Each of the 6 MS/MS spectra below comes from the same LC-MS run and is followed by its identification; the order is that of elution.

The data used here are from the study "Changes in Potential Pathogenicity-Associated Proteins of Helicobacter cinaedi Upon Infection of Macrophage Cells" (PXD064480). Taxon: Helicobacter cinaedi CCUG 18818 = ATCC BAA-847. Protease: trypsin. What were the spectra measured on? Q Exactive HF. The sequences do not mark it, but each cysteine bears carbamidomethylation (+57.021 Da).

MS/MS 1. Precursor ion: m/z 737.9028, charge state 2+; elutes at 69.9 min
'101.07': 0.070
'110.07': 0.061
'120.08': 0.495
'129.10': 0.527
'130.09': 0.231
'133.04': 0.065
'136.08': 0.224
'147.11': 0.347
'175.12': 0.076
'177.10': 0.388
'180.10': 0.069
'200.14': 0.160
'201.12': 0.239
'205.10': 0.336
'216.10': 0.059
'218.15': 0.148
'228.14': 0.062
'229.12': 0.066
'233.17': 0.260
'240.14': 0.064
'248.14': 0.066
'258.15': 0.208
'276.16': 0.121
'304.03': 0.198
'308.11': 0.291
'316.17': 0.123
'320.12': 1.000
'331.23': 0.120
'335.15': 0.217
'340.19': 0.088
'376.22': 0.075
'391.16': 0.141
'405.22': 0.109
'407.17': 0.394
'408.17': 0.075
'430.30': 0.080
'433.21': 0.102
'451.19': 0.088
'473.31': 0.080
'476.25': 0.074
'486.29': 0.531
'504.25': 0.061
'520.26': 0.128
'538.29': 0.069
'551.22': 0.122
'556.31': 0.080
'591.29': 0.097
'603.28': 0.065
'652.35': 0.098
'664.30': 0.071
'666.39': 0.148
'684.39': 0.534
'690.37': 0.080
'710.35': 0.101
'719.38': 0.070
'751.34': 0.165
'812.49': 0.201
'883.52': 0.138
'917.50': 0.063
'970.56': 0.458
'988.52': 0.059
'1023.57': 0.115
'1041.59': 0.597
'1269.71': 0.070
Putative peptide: GFDIASAKPTPLEK picked at isotope +1
Chance of being right: 0.99
Also possible: -
Formula: C67H108N16O21
Monoisotopic mass: 1472.7875 Da
Bond coverage: 9 of 13
Protein match: tRNA dimethylallyltransferase (miaA, A0AAI8QH30)
Protein's organism: Helicobacter cinaedi
Fragment assignments: 120.08 imm F; 129.10 y1-18; 130.09 y1-17; 147.11 y1; 177.10 a2; 200.14 internal AK; 201.12 internal DI-28; 205.10 b2; 229.12 internal DI; 258.15 y2-18; 276.16 y2; 320.12 b3; 340.19 internal PLE; 405.22 a4; 433.21 b4; 476.25 a5; 486.29 y4; 504.25 b5; 538.29 internal PTPLE; 666.39 y6-18; 684.39 y6; 812.49 y7; 970.56 y9; 988.52 b10; 1041.59 y10; 1269.71 y12

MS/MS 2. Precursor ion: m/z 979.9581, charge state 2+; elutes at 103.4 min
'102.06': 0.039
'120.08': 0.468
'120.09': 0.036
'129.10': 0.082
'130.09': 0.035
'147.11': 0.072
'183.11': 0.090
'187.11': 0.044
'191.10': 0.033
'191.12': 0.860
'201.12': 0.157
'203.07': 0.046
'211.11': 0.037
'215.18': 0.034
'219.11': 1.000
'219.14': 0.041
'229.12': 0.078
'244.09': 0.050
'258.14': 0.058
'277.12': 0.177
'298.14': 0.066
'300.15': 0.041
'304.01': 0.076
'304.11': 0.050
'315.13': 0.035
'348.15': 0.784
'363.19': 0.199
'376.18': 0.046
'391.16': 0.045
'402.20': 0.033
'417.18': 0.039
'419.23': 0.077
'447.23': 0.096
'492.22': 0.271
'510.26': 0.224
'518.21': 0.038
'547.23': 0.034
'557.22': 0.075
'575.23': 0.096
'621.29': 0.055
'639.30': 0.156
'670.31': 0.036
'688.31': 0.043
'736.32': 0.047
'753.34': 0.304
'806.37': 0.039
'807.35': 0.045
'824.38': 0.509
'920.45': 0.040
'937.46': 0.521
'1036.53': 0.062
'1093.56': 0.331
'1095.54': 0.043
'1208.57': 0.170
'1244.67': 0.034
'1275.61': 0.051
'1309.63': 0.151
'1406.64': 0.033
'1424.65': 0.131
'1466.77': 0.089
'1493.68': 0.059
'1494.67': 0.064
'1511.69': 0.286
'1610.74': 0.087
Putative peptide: AFEVSDTDGVIANEFSEK picked at isotope +1
Chance of being right: 0.99
Also possible: -
Formula: C85H128N20O33
Monoisotopic mass: 1956.8953 Da
Bond coverage: 15 of 17
Fragment assignments: 102.06 imm E; 120.08 imm F; 129.10 y1-18; 130.09 y1-17; 147.11 y1; 187.11 internal VS; 191.12 a2; 201.12 internal EV-28; 203.07 internal SD; 211.11 internal EV-18; 219.11 b2; 229.12 internal EV; 244.09 internal NE; 258.14 y2-18; 277.12 internal FE; 304.11 internal SDT; 315.13 internal ANE; 348.15 b3; 363.19 y3; 376.18 internal FEV; 391.16 internal NEF; 419.23 a4; 447.23 b4; 510.26 y4; 621.29 y5-18; 639.30 y5; 736.32 y6-17; 753.34 y6; 806.37 y7-18; 807.35 y7-17; 824.38 y7; 920.45 y8-17; 937.46 y8; 1036.53 y9; 1093.56 y10; 1208.57 y11; 1309.63 y12; 1406.64 y13-18; 1424.65 y13; 1493.68 y14-18; 1494.67 y14-17; 1511.69 y14; 1610.74 y15

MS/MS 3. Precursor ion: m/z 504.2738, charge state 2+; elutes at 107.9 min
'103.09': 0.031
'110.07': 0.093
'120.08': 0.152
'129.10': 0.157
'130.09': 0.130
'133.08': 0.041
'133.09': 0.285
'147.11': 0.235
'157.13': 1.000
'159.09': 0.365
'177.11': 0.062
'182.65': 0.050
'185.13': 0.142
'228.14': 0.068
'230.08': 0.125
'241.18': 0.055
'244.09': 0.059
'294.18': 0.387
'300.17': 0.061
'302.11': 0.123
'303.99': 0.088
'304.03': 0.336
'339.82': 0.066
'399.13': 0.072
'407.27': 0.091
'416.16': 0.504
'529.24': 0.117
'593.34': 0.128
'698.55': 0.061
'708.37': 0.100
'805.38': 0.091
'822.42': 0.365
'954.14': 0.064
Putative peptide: ALNDWLFK picked at isotope +1
Chance of being right: 0.99
Also possible: -
Formula: C49H71N11O12
Monoisotopic mass: 1005.5284 Da
Bond coverage: 6 of 7
Fragment assignments: 120.08 imm F; 129.10 y1-18; 130.09 y1-17; 147.11 y1; 157.13 a2; 159.09 imm W; 185.13 b2; 228.14 internal LN; 230.08 internal ND; 294.18 y2; 300.17 internal WL; 302.11 internal DW; 407.27 y3; 416.16 internal NDW; 529.24 internal LNDW; 593.34 y4; 708.37 y5; 805.38 y6-17; 822.42 y6

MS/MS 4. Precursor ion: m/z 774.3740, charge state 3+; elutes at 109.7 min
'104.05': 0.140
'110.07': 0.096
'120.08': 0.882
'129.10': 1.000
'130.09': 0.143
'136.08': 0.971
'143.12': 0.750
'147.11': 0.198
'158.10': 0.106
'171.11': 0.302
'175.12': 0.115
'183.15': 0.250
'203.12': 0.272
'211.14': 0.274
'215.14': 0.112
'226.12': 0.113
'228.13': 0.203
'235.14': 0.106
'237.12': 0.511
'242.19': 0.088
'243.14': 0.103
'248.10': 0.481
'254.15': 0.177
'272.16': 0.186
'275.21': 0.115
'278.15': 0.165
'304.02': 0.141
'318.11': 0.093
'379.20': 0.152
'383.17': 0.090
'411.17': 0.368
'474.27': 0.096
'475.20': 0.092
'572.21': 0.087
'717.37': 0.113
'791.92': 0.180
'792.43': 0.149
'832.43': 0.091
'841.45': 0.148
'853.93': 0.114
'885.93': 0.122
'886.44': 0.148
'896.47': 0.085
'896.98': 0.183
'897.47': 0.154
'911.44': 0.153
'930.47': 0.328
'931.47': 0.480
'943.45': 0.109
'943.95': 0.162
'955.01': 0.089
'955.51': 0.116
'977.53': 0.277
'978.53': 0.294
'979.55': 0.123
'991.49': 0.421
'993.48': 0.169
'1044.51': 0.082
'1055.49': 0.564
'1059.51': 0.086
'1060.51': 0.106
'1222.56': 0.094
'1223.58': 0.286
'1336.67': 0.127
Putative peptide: GLTYDCGGLSLKPADFM[Oxidation]VTMK picked at isotope +1
Chance of being right: 0.90
Also possible: -
Formula: C101H162N24O32S3
Monoisotopic mass: 2319.0949 Da
Bond coverage: 9 of 20
Protein match: Probable cytosol aminopeptidase (pepA, A0ABN0BAT5)
Protein's organism: Helicobacter cinaedi
Fragment assignments: 104.05 imm M; 120.08 imm F; 129.10 y1-18; 130.09 y1-17; 136.08 imm Y; 143.12 a2; 147.11 y1; 171.11 b2; 228.13 internal GGL; 254.15 b3-18; 272.16 b3; 278.15 y2; 379.20 y3; 717.37 b14^2+; 853.93 y16-64^2+; 885.93 y16^2+; 886.44 y16^2+ isotope; 911.44 y17-64^2+; 943.45 y17^2+; 943.95 y17^2+ isotope; 991.49 y9-64; 1055.49 y9

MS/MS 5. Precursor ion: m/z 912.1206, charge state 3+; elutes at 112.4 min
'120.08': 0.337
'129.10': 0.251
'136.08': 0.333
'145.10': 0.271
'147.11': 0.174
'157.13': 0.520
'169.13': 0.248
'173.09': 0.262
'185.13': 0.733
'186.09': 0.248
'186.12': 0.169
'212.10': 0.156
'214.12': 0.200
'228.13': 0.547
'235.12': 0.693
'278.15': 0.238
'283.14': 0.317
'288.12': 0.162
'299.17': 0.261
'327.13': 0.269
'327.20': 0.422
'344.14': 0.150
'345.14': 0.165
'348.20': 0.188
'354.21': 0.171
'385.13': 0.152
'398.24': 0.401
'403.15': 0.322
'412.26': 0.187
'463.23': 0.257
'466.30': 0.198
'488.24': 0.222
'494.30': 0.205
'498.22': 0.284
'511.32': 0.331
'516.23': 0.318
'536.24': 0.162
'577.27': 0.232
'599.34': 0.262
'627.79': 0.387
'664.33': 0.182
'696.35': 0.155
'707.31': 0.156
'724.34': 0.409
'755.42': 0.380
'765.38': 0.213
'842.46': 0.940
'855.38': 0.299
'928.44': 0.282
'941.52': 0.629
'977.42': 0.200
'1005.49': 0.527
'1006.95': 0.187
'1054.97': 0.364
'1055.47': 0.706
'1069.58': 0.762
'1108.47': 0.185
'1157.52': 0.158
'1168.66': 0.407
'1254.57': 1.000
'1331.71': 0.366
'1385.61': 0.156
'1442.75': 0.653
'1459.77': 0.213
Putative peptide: LALNVIPHIDNFMPNDYTKEEMK picked at isotope +2
Chance of being right: 0.95
Also possible: -
Formula: C122H190N30O37S2
Monoisotopic mass: 2731.3350 Da
Bond coverage: 13 of 22
Protein match: Aspartate-semialdehyde dehydrogenase (asd, A0AAI8QGU1)
Protein's organism: Helicobacter cinaedi
Fragment assignments: 120.08 imm F; 129.10 y1-18; 136.08 imm Y; 147.11 y1; 157.13 a2; 185.13 b2; 278.15 y2; 299.17 internal ALN; 327.13 internal PND; 327.20 internal LNV; 348.20 internal IPH; 398.24 internal ALNV; 412.26 b4; 463.23 internal PHID; 488.24 internal TKEE; 494.30 b5-17; 511.32 b5; 536.24 y4; 577.27 internal PHIDN; 627.79 y10^2+; 664.33 y5; 724.34 internal PHIDNF; 765.38 y6; 928.44 y7; 1054.97 y17^2+; 1055.47 y17^2+ isotope; 1157.52 y9; 1254.57 y10; 1385.61 y11

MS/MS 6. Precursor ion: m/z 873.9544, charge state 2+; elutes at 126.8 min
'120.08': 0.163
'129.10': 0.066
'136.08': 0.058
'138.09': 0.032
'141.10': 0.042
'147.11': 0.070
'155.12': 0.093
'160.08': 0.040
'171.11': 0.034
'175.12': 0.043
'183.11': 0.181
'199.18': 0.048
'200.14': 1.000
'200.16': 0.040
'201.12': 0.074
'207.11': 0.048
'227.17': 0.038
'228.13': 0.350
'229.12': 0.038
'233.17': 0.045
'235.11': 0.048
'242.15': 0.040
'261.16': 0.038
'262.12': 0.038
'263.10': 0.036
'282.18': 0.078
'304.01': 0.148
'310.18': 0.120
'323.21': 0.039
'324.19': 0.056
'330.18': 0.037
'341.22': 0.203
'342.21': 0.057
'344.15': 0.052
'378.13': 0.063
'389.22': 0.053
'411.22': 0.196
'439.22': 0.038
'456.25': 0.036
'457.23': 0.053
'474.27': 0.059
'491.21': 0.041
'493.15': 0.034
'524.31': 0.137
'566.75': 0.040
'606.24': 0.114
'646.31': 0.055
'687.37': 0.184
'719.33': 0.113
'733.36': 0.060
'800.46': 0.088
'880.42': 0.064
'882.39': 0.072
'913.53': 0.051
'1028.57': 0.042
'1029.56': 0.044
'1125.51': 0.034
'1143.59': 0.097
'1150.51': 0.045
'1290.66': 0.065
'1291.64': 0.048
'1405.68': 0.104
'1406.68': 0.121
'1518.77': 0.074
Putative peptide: NLLDFDDLLYLTYK picked at isotope +1
Chance of being right: 0.99
Also possible: -
Formula: C83H124N16O25
Monoisotopic mass: 1744.8924 Da
Bond coverage: 12 of 13
Fragment assignments: 120.08 imm F; 129.10 y1-18; 136.08 imm Y; 147.11 y1; 199.18 internal LL-28; 200.14 a2; 201.12 internal LD-28; 227.17 internal LL; 228.13 b2; 229.12 internal LD; 235.11 internal DF-28; 263.10 internal DF; 310.18 y2; 323.21 b3-18; 324.19 b3-17; 341.22 b3; 342.21 internal LLD; 344.15 internal DDL; 378.13 internal DFD; 411.22 y3; 439.22 b4-17; 456.25 b4; 457.23 internal DDLL; 491.21 internal LDFD; 493.15 internal DFDD; 524.31 y4; 687.37 y5; 800.46 y6; 913.53 y7; 1028.57 y8; 1029.56 y8 isotope; 1143.59 y9; 1290.66 y10; 1405.68 y11; 1406.68 y11 isotope; 1518.77 y12